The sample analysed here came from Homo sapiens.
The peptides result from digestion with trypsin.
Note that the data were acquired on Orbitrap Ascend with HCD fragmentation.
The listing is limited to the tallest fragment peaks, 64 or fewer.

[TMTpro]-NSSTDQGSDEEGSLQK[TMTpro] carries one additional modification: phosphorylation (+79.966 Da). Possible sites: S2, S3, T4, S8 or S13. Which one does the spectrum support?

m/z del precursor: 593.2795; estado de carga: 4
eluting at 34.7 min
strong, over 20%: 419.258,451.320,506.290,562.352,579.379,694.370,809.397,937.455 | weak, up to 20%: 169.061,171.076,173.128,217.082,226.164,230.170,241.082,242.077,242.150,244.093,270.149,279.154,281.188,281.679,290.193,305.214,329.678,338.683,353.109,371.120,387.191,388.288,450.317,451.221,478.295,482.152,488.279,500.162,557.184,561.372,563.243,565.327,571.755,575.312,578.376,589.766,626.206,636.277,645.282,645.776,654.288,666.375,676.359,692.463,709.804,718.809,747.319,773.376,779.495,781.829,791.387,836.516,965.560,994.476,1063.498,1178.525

With the modification on S8 there is a fit to b4 at 694.370, b5 at 809.397 and b6 at 937.455; with it on T4 there is not. The assignment to S8 agrees with b4 at 694.370, b5 at 809.397 and b6 at 937.455, while the assignment to S3 does not. It is S8, and not S13, that fits y4 at 779.495, y5 at 836.516 and y6 at 965.560. The site is S8: [TMTpro]-NSSTDQGS[Phospho]DEEGSLQK[TMTpro].

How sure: very strong
Fragment ions:
451.320  y1 +K[TMTpro]
226.164  y1++
579.379  y2 +Q
290.193  y2++
692.463  y3 +L
779.495  y4 +S
836.516  y5 +G
965.560  y6 +E
419.258  b1 +[TMTpro]-N
506.290  b2 +S
694.370  b4 +ST
809.397  b5 +D
937.455  b6 +Q
994.476  b7 +G
561.372  y2-H2O
562.352  y2-NH3
281.679  y2-NH3++
488.279  b2-H2O
575.312  b3-H2O
676.359  b4-H2O
791.387  b5-H2O
1063.498  b8-H3PO4
1178.525  b9-H3PO4
478.295  a2
565.327  a3
666.375  a4
217.082  int. TD
242.150  int. LQ
244.093  int. DQ
387.191  int. EGSL
305.214  cleaved tag